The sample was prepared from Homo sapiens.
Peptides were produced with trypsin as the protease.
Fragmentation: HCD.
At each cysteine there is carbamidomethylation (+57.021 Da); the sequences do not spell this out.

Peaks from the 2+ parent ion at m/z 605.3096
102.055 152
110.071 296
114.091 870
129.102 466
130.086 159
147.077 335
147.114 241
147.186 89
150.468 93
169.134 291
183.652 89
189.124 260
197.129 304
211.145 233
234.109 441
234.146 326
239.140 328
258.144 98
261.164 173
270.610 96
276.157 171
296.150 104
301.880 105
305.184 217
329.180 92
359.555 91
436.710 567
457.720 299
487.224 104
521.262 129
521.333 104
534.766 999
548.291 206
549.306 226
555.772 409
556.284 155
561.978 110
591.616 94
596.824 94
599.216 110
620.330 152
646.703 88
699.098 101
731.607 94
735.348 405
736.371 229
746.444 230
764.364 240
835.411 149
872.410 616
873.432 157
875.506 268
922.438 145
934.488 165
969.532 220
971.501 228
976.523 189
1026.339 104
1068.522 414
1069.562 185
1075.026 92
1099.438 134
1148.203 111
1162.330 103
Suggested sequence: [+42.0106]-VPVHDVTDASK (confidence 0.99)
Explained intensity: 50%
Bond coverage: 9 of 10
From protein: Filamin-A (FLNA, P21333)
Protein positions: 1440-1450
Taxon: Homo sapiens
Labelled peaks: 110.07 (immonium H); 114.09 (a1); 129.10 (y1-H2O); 130.09 (y1-NH3); 147.11 (y1); 169.13 (internal PV-CO); 197.13 (internal PV); 211.15 (a2); 234.15 (y2); 239.14 (b2); 305.18 (y3); 436.71 (y8(2+)); 521.26 (y5); 534.77 (y10(2+)); 620.33 (y6); 735.35 (y7); 872.41 (y8); 971.50 (y9); 1068.52 (y10)